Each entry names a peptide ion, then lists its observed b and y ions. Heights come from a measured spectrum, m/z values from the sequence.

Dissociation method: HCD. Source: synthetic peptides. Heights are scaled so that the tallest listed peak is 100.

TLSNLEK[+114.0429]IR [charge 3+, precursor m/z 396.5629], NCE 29
<pre>
mz 530.341 abund 100 <y3>
mz 659.383 abund 98 <y4>
mz 772.468 abund 58 <y5>
mz 288.203 abund 49 <y2>
mz 175.119 abund 40 <y1>
mz 215.139 abund 39 <b2>
mz 386.737 abund 10 <y5 2+>
mz 886.510 abund 10 <y6>
mz 416.214 abund 8 <b4>
mz 973.543 abund 6 <y7>
mz 302.171 abund 5 <b3>
mz 487.275 abund 5 <y7 2+>
mz 529.298 abund 5 <b5>
</pre>

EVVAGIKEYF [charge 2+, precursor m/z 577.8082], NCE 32
<pre>
mz 229.118 abund 100 <b2>
mz 586.287 abund 52 <y4>
mz 166.086 abund 50 <y1>
mz 827.430 abund 47 <y7>
mz 756.393 abund 40 <y6>
mz 926.498 abund 24 <y8>
mz 328.187 abund 22 <b3>
mz 329.150 abund 12 <y2>
mz 826.467 abund 11 <b8>
mz 699.371 abund 9 <y5>
mz 456.245 abund 7 <b5>
mz 399.224 abund 5 <b4>
mz 989.530 abund 4 <b9>
mz 569.329 abund 3 <b6>
mz 458.192 abund 2 <y3>
mz 697.424 abund 1 <b7>
</pre>

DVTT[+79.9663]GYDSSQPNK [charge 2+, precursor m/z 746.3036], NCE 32
<pre>
mz 358.208 abund 100 <y3>
mz 775.358 abund 54 <y7>
mz 995.443 abund 39 <y9>
mz 215.103 abund 38 <b2>
mz 660.331 abund 24 <y6>
mz 938.421 abund 21 <y8>
mz 261.156 abund 12 <y2>
mz 316.150 abund 11 <b3>
mz 147.113 abund 7 <y1>
mz 717.249 abund 4 <b6>
</pre>

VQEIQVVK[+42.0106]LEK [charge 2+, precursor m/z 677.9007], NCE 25
<pre>
mz 1127.667 abund 100 <y9>
mz 228.134 abund 73 <b2>
mz 885.540 abund 60 <y7>
mz 357.177 abund 52 <b3>
mz 998.624 abund 39 <y8>
mz 658.413 abund 26 <y5>
mz 757.482 abund 26 <y6>
mz 559.345 abund 20 <y4>
mz 470.261 abund 19 <b4>
mz 628.366 abund 17 <y10 2+>
mz 389.239 abund 10 <y3>
mz 697.388 abund 9 <b6>
mz 147.113 abund 7 <y1>
mz 276.155 abund 6 <y2>
mz 598.320 abund 6 <b5>
mz 796.456 abund 5 <b7>
mz 966.562 abund 4 <b8>
mz 1079.646 abund 3 <b9>
mz 1208.688 abund 3 <b10>
mz 443.274 abund 2 <y7 2+>
mz 564.337 abund 2 <y9 2+>
mz 499.816 abund 1 <y8 2+>
mz 1255.726 abund 1 <y10>
</pre>

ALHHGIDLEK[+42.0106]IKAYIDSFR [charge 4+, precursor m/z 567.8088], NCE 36
<pre>
mz 871.431 abund 100 <y7>
mz 524.246 abund 94 <y4>
mz 409.219 abund 87 <y3>
mz 999.526 abund 78 <y8>
mz 372.693 abund 69 <b7 2+>
mz 800.394 abund 51 <y6>
mz 744.379 abund 50 <b7>
mz 637.330 abund 45 <y5>
mz 641.861 abund 43 <y10 2+>
mz 322.187 abund 32 <y2>
mz 1112.610 abund 30 <y9>
mz 578.809 abund 18 <b10 2+>
mz 734.917 abund 18 <b13 2+>
mz 516.268 abund 17 <b5>
mz 706.383 abund 16 <y11 2+>
mz 175.119 abund 15 <y1>
mz 820.438 abund 15 <y13 2+>
mz 905.491 abund 14 <y15 2+>
mz 695.369 abund 13 <y17 3+>
mz 500.267 abund 11 <y8 2+>
</pre>

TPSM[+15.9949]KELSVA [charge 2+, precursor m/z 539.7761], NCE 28
<pre>
mz 489.252 abund 100 <y9 2+>
mz 495.252 abund 60 <b9 2+>
mz 890.429 abund 44 <b8>
mz 189.123 abund 40 <y2>
mz 445.718 abund 32 <b8 2+>
mz 199.108 abund 29 <b2>
mz 880.444 abund 23 <y8>
mz 803.397 abund 19 <b7>
mz 402.202 abund 11 <b7 2+>
mz 440.726 abund 10 <y8 2+>
mz 690.313 abund 10 <b6>
mz 276.155 abund 8 <y3>
mz 793.412 abund 8 <y7>
mz 433.175 abund 5 <b4>
mz 561.270 abund 5 <b5>
mz 646.377 abund 5 <y6>
mz 989.497 abund 5 <b9>
mz 286.140 abund 3 <b3>
mz 345.660 abund 3 <b6 2+>
mz 389.239 abund 3 <y4>
mz 977.497 abund 2 <y9>
</pre>

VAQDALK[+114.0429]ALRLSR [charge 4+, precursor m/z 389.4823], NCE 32
<pre>
mz 628.875 abund 100 <y10 2+>
mz 479.301 abund 53 <y7 2+>
mz 571.362 abund 45 <y9 2+>
mz 358.232 abund 41 <y6 2+>
mz 535.843 abund 29 <y8 2+>
mz 175.119 abund 9 <y1>
mz 171.113 abund 8 <b2>
mz 322.714 abund 6 <y5 2+>
mz 692.905 abund 6 <y11 2+>
mz 375.235 abund 5 <y3>
mz 414.198 abund 5 <b4>
mz 262.151 abund 3 <y2>
mz 299.171 abund 2 <b3>
mz 357.565 abund 2 <y8 3+>
mz 431.926 abund 2 <b11 3+>
mz 266.172 abund 1 <y4 2+>
mz 485.235 abund 1 <b5>
mz 715.457 abund 1 <y6>
</pre>

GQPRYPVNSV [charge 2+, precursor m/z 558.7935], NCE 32
<pre>
mz 931.500 abund 100 <y8>
mz 798.426 abund 45 <b7>
mz 912.469 abund 41 <b8>
mz 186.087 abund 35 <b2>
mz 205.118 abund 33 <y2>
mz 602.305 abund 13 <b5>
mz 439.241 abund 9 <b4>
mz 118.086 abund 8 <y1>
mz 319.161 abund 6 <y3>
mz 515.282 abund 6 <y5>
mz 999.501 abund 5 <b9>
mz 350.182 abund 4 <b6 2+>
mz 456.738 abund 3 <b8 2+>
mz 466.253 abund 3 <y8 2+>
mz 500.254 abund 3 <b9 2+>
mz 399.716 abund 2 <b7 2+>
mz 678.346 abund 2 <y6>
mz 699.357 abund 2 <b6>
mz 834.447 abund 2 <y7>
</pre>

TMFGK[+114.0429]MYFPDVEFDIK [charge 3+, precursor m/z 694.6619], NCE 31
<pre>
mz 962.483 abund 100 <y8>
mz 481.745 abund 53 <y8 2+>
mz 233.095 abund 36 <b2>
mz 260.197 abund 27 <y2>
mz 1109.551 abund 21 <y9>
mz 865.430 abund 20 <y7>
mz 750.403 abund 18 <y6>
mz 651.335 abund 16 <y5>
mz 1272.615 abund 13 <y10>
mz 522.292 abund 12 <y4>
mz 973.427 abund 12 <b7>
mz 147.113 abund 10 <y1>
mz 925.445 abund 10 <y14 2+>
mz 1403.655 abund 10 <y11>
mz 555.279 abund 9 <y9 2+>
mz 1120.495 abund 7 <b8>
mz 375.224 abund 5 <y3>
mz 380.164 abund 5 <b3>
mz 810.364 abund 5 <b6>
mz 679.323 abund 4 <b5>
mz 823.400 abund 4 <y12 2+>
mz 851.911 abund 4 <y13 2+>
mz 487.217 abund 1 <b7 2+>
</pre>

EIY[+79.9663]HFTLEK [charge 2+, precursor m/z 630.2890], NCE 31
<pre>
mz 147.113 abund 100 <y1>
mz 509.226 abund 66 <y7 2+>
mz 1017.444 abund 65 <y7>
mz 637.356 abund 60 <y5>
mz 276.155 abund 56 <y2>
mz 774.414 abund 47 <y6>
mz 490.287 abund 43 <y4>
mz 871.339 abund 34 <b6>
mz 389.239 abund 32 <y3>
mz 565.768 abund 27 <y8 2+>
mz 1113.465 abund 20 <b8>
mz 243.134 abund 17 <b2>
mz 770.291 abund 17 <b5>
mz 984.423 abund 14 <b7>
mz 623.223 abund 11 <b4>
mz 387.711 abund 9 <y6 2+>
mz 486.164 abund 6 <b3>
</pre>

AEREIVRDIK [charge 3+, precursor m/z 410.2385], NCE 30
<pre>
mz 485.259 abund 100 <b8 2+>
mz 260.197 abund 18 <y2>
mz 147.113 abund 14 <y1>
mz 427.746 abund 5 <b7 2+>
mz 541.801 abund 4 <b9 2+>
mz 201.087 abund 2 <b2>
mz 599.315 abund 2 <b5>
mz 436.764 abund 1 <y7 2+>
mz 579.336 abund 1 <y9 2+>
mz 698.383 abund 1 <b6>
</pre>

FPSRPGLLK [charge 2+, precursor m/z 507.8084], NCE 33
<pre>
mz 434.274 abund 100 <y8 2+>
mz 867.541 abund 41 <y8>
mz 147.113 abund 35 <y1>
mz 868.504 abund 33 <b8>
mz 770.488 abund 32 <y7>
mz 755.420 abund 29 <b7>
mz 260.197 abund 12 <y2>
mz 527.355 abund 8 <y5>
mz 488.262 abund 7 <b4>
mz 378.214 abund 6 <b7 2+>
mz 245.128 abund 4 <b2>
mz 642.336 abund 2 <b6>
mz 683.456 abund 2 <y6>
mz 385.748 abund 1 <y7 2+>
</pre>